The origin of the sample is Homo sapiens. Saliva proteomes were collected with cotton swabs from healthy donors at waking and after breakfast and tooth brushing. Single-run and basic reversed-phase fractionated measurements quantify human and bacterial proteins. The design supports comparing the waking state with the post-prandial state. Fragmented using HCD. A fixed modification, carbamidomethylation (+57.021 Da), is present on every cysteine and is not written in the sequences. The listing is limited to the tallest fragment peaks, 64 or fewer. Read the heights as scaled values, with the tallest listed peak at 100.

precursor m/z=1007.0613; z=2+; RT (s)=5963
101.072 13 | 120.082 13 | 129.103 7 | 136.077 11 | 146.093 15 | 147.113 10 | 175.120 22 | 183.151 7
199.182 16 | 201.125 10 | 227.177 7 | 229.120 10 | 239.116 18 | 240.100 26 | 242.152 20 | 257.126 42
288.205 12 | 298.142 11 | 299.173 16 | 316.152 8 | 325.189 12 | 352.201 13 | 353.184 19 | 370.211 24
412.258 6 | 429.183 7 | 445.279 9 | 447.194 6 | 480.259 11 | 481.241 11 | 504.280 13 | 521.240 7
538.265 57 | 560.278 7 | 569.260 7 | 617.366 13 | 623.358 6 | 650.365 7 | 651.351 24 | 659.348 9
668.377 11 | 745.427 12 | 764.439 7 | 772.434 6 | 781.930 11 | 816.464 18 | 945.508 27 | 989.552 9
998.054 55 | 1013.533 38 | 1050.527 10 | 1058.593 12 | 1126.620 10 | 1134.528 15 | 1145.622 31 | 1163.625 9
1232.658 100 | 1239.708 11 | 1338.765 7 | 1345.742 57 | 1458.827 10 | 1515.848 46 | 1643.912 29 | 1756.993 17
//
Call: QQIQGLISSIEAQLSELR
ID confidence: near certain, 99%
Molecular formula: C86H149N25O30 | Precursor error: +8.9 ppm | Share of listed intensity explained: 74% | Bonds covered: 15 of 17 | Protein: Keratin, type I cytoskeletal 13 (KRT13, P13646) | Organism: Homo sapiens | Measured neutral mass: 2012.108 Da
Labelled peaks: y1 175.120, y2 288.205, y4 504.280, y5 617.366, y6 745.427, y7 816.464, y8 945.508, y9 1058.593, y10 1145.622, y11 1232.658, y12 1345.742, y13 1458.827, y14 1515.848, y15 1643.912, y16 1756.993, b2 257.126, b3 370.211, b6 668.377, b2-H2O 239.116, b2-NH3 240.100, b3-H2O 352.201, b3-NH3 353.184, b4-H2O 480.259, b4-NH3 481.241, b5-NH3 538.265, b6-H2O 650.365, b6-NH3 651.351, b7-NH3 764.439, a1 101.072, precursor-H2O 2+ 998.054, int(LI-CO) 199.182, int(IS) 201.125, int(LI) 227.177, int(QI) 242.152, int(IQG) 299.173, int(IQGL) 412.258